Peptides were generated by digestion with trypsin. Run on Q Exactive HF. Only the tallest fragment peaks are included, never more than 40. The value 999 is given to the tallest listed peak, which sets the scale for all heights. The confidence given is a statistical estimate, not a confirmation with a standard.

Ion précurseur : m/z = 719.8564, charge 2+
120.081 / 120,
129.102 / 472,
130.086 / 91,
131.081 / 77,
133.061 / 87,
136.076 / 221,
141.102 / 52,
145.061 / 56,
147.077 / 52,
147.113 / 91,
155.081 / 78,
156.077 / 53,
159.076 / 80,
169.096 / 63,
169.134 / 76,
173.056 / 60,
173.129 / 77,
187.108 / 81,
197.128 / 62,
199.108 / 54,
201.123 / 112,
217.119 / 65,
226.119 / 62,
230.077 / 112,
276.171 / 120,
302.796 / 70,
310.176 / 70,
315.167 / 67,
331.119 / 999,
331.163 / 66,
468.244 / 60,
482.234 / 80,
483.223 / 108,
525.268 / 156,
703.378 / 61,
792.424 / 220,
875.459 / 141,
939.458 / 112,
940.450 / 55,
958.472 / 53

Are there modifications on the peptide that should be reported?
Yes, this peptide carries oxidation on M7.

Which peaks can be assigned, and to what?
147.113 -> y1 +K, 310.176 -> y2 +Y, 468.244 -> y4 +GT, 525.268 -> y5 +G, 792.424 -> y8 +APV, 939.458 -> y9 +M(ox), 159.076 -> b2 +GT, 129.102 -> y1-H2O, 130.086 -> y1-NH3, 703.378 -> y7-H2O, 875.459 -> y9-CH4SO, 482.234 -> b6-H2O, 483.223 -> b6-NH3, 131.081 -> a2, 315.167 -> internal-VGGT, 136.076 -> imm Y

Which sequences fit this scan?
1) GTNGGLM(ox)APVGGTYK (confidence 99%)